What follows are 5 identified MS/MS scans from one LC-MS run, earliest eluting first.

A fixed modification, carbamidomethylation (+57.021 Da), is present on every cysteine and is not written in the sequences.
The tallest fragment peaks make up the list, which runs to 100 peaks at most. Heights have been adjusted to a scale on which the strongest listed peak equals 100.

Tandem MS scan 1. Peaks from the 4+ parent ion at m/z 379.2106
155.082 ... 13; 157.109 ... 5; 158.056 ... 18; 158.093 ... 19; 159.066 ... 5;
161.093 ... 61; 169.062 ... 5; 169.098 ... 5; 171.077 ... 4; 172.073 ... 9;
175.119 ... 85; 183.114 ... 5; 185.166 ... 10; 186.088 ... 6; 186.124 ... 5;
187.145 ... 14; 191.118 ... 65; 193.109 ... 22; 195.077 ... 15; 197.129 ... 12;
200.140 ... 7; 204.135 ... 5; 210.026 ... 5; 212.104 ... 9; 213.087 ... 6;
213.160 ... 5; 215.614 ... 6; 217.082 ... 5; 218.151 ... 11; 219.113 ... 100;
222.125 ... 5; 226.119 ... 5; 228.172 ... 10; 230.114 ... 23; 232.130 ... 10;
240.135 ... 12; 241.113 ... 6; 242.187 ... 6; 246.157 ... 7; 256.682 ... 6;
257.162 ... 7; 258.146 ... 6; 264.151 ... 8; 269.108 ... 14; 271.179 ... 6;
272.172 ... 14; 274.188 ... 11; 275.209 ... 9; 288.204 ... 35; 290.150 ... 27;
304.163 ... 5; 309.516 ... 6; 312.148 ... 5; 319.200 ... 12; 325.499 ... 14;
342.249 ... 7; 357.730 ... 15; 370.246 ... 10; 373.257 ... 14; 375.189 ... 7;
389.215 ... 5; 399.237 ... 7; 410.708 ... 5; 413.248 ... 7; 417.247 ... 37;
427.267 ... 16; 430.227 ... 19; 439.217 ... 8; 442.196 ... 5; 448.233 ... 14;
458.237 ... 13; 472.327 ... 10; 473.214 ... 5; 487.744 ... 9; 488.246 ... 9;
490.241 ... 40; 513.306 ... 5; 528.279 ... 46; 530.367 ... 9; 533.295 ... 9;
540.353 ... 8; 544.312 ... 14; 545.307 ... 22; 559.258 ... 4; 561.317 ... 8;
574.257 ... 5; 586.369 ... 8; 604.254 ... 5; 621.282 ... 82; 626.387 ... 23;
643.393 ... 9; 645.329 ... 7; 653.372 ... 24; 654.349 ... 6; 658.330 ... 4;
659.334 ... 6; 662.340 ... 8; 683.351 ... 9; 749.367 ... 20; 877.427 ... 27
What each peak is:
m/z 242.19: b2
m/z 258.15: y4-H2O 2+
m/z 275.21: y2
m/z 325.50: y9 3+
m/z 342.25: a3
m/z 370.25: b3
m/z 375.19: y6 2+
m/z 410.71: y7 2+
m/z 439.22: y8 2+
m/z 487.74: y9 2+
m/z 488.25: y9 2+ M+1
m/z 533.30: y4
m/z 540.35: b5
m/z 662.34: y5
m/z 749.37: y6
m/z 877.43: y8
Sequence: LKQLGPGASEEEKK (fairly high)
PTMs: none | Theoretical neutral mass: 1512.8148 Da | Share of listed intensity explained: 11% | Cleavages seen: 9 of 13 | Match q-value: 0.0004 | Stretches of unproven order: L1-K2, L4-G5

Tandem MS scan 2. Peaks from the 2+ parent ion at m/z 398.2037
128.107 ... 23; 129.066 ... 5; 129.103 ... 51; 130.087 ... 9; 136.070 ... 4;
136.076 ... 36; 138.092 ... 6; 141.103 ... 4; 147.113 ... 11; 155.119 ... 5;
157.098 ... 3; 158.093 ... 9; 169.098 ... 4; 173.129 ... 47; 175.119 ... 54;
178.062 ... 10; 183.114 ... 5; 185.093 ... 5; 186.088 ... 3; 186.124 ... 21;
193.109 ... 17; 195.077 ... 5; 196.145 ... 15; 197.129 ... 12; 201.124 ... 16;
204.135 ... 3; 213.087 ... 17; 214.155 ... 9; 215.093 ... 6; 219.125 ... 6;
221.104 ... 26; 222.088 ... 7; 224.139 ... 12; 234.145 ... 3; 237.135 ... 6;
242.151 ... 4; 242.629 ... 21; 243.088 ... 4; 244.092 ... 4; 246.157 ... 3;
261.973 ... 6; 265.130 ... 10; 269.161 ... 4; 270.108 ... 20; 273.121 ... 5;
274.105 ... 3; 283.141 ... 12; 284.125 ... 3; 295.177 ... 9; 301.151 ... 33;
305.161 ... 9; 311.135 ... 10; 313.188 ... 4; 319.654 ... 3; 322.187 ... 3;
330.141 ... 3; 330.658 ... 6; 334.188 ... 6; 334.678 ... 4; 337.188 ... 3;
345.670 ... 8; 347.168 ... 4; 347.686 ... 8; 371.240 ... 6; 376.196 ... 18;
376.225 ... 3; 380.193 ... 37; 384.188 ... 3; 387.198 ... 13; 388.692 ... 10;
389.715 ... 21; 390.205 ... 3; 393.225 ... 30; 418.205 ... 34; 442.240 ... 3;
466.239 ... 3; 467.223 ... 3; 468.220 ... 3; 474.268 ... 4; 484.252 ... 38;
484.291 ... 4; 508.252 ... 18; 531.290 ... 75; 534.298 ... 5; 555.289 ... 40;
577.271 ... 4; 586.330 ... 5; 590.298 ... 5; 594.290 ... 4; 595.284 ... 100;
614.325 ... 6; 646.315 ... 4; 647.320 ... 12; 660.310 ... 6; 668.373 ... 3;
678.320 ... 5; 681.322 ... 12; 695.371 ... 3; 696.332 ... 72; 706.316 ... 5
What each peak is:
m/z 158.09: y1-NH3
m/z 173.13: a2
m/z 175.12: y1
m/z 183.11: b2-H2O
m/z 201.12: b2
m/z 274.11: internal SDA
m/z 305.16: y2-NH3
m/z 322.19: y2
m/z 376.20: y3-NH3
m/z 393.23: y3
m/z 508.25: y4
m/z 577.27: y5-H2O
m/z 595.28: y5
m/z 678.32: y6-H2O
m/z 696.33: y6
Sequence: VTSDAFR (high)
PTMs: none | Theoretical neutral mass: 794.3923 Da | Share of listed intensity explained: 30% | Cleavages seen: 6 of 6 | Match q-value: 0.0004 | Stretches of unproven order: none

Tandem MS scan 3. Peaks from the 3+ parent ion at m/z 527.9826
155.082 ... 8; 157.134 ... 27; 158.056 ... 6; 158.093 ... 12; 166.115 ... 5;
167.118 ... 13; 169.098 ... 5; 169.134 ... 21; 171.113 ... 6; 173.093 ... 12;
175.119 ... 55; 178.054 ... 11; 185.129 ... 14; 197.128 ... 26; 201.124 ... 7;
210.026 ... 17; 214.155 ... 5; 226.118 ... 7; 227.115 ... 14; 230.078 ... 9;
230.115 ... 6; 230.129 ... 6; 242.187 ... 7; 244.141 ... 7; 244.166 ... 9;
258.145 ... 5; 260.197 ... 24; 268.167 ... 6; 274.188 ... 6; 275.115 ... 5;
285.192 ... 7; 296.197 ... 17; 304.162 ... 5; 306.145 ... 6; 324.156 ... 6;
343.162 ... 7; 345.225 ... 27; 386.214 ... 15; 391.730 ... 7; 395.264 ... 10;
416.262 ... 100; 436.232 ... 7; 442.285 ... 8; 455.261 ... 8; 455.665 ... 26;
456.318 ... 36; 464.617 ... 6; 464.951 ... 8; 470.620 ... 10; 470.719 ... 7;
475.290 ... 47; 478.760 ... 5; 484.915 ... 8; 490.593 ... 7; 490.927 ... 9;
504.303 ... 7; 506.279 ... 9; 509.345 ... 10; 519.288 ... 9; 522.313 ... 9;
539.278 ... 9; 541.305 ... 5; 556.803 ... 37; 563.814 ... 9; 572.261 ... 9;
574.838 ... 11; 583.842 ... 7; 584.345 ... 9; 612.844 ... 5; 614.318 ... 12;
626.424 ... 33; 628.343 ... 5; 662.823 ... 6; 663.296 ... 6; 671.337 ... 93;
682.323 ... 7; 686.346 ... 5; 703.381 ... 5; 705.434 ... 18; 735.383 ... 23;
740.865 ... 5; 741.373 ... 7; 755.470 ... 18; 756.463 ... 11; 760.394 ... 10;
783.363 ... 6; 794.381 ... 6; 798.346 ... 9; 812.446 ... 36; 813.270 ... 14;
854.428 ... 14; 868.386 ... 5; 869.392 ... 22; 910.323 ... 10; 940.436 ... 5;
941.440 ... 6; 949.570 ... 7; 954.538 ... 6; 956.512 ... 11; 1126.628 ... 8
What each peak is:
m/z 155.08: b2-H2O
m/z 173.09: b2
m/z 242.19: y2-H2O
m/z 260.20: y2
m/z 442.29: y8 2+
m/z 456.32: y4
m/z 470.62: y13 3+
m/z 478.76: b9 2+
m/z 504.30: y14 3+
m/z 519.29: b10-H2O 2+
m/z 522.31: precursor-NH3 3+
m/z 563.81: b11 2+
m/z 626.42: y6
m/z 705.43: y13 2+
m/z 755.47: y7
m/z 956.51: b9
m/z 1126.63: b11
Sequence: ATEAAVRKEVAPVLK (fairly high)
PTMs: none | Theoretical neutral mass: 1580.9250 Da | Share of listed intensity explained: 17% | Cleavages seen: 7 of 14 | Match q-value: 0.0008 | Stretches of unproven order: E3-R7, V10-A11, P12-V13, L14-K15

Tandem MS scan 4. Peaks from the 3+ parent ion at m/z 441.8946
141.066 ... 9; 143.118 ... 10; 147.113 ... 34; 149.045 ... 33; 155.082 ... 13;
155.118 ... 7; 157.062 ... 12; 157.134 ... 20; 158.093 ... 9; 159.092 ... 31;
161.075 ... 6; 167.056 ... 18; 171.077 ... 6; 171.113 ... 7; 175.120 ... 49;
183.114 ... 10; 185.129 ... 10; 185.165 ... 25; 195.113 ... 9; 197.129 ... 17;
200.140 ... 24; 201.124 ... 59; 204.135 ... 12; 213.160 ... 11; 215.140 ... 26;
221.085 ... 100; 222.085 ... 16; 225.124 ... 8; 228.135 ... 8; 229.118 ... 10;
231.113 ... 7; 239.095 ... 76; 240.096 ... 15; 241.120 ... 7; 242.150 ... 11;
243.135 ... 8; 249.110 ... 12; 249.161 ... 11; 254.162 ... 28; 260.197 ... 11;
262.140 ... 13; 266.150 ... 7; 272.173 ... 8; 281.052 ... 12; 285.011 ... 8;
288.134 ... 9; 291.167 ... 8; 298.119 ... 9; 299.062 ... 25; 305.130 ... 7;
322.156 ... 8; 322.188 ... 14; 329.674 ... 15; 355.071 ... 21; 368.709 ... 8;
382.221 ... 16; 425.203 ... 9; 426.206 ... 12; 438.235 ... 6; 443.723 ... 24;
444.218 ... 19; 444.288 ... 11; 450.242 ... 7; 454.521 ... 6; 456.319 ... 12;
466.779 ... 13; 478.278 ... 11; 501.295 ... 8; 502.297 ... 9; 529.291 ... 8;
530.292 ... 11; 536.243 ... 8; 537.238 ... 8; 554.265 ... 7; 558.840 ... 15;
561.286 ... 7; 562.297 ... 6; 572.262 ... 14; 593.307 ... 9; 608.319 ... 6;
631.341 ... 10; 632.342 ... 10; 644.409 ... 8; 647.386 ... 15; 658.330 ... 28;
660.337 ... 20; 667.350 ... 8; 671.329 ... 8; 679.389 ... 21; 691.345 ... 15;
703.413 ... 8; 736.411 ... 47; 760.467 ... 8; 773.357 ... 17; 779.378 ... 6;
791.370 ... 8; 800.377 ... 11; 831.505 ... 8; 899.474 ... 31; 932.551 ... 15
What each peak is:
m/z 147.11: y1
m/z 254.16: b2
m/z 262.14: y2
m/z 329.67: b5 2+
m/z 382.22: b3
m/z 425.20: y3
m/z 450.24: b7 2+
m/z 501.30: a4
m/z 529.29: b4
m/z 536.24: y4-NH3
m/z 658.33: b5
m/z 899.47: b7
Sequence: RPQFEIQYDK (fairly high)
PTMs: none | Theoretical neutral mass: 1322.6619 Da | Share of listed intensity explained: 13% | Cleavages seen: 7 of 9 | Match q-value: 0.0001 | Stretches of unproven order: R1-P2, I6-Q7

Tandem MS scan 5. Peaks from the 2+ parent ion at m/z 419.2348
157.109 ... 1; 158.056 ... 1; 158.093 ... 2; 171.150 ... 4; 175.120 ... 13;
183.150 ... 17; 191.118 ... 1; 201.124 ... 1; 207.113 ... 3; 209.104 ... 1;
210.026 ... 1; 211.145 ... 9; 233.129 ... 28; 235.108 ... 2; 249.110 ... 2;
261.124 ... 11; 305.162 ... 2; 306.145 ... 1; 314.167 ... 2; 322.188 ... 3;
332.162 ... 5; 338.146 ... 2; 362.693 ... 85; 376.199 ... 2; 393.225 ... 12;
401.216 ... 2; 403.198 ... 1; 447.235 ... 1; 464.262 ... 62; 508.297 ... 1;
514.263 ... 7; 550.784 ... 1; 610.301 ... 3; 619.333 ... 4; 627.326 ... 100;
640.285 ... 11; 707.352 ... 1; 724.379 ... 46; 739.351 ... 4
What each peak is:
m/z 157.11: y1-H2O
m/z 158.09: y1-NH3
m/z 175.12: y1
m/z 183.15: a2
m/z 207.11: internal YA-CO
m/z 211.15: b2
m/z 233.13: internal PY-CO
m/z 235.11: internal YA
m/z 261.12: internal PY
m/z 305.16: y2-NH3
m/z 306.15: internal YAA
m/z 314.17: y5 2+
m/z 322.19: y2
m/z 332.16: internal PYA
m/z 362.69: y6 2+
m/z 376.20: y3-NH3
m/z 393.23: y3
m/z 403.20: internal PYAA
m/z 447.24: y4-NH3
m/z 464.26: y4
m/z 610.30: y5-NH3
m/z 627.33: y5
m/z 707.35: y6-NH3
m/z 724.38: y6
Sequence: LPYAAFR (high)
PTMs: none | Theoretical neutral mass: 836.4545 Da | Share of listed intensity explained: 91% | Cleavages seen: 6 of 6 | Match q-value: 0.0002 | Stretches of unproven order: none

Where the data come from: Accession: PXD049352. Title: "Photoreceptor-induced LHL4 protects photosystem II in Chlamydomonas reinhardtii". The sample analysed here came from Chlamydomonas reinhardtii. For digestion, trypsin was used. Note that the instrument was Orbitrap Exploris 480.